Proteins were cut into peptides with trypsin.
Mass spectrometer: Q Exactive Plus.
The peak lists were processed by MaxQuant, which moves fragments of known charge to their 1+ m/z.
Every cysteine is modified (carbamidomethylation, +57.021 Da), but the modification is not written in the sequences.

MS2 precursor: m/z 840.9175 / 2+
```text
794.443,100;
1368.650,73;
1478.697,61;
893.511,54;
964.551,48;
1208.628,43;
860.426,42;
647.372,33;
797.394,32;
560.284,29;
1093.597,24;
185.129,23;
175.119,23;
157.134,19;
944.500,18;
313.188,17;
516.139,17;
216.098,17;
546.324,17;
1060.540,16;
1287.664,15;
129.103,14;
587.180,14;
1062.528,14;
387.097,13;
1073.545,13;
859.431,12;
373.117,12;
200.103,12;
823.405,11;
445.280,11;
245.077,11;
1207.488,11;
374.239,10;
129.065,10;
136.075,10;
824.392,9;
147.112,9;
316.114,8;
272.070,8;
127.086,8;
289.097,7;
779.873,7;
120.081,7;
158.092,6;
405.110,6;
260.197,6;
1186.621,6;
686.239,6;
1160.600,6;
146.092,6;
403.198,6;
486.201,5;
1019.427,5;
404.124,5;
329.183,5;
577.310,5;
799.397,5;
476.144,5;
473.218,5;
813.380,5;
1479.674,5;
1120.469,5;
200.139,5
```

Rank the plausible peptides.
1. LAQCDEAVFTTANLK (very strong)

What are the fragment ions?
794.443 [y7+], 1368.650 [y12+], 1478.697 [y13-H2O+], 893.511 [y8+], 964.551 [y9+], 1208.628 [y11+], 647.372 [y6+], 1093.597 [y10+], 185.129 [b2+], 157.134 [a2+], 313.188 [b3+], 546.324 [y5+], 129.103 [y1-H2O+], 387.097 [CDE-H2O internal], 200.103 [AQ internal], 445.280 [y4+], 245.077 [DE internal], 374.239 [y3+], 147.112 [y1+], 316.114 [DEA internal], 289.097 [QC internal], 120.081 [immonium F], 405.110 [CDE internal], 260.197 [y2+], 404.124 [QCD internal], 476.144 [CDEA internal], 473.218 [b4+], 1479.674 [y13-NH3+]

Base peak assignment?
m/z 794.443, ion y7+, the last 7 residues (FTTANLK), charge 1+.

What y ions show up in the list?
y1, y2, y3, y4, y5, y6, y7, y8, y9, y10, y11 and y12.

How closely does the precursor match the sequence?
The computed m/z is 840.9167; the error is therefore +0.9 ppm.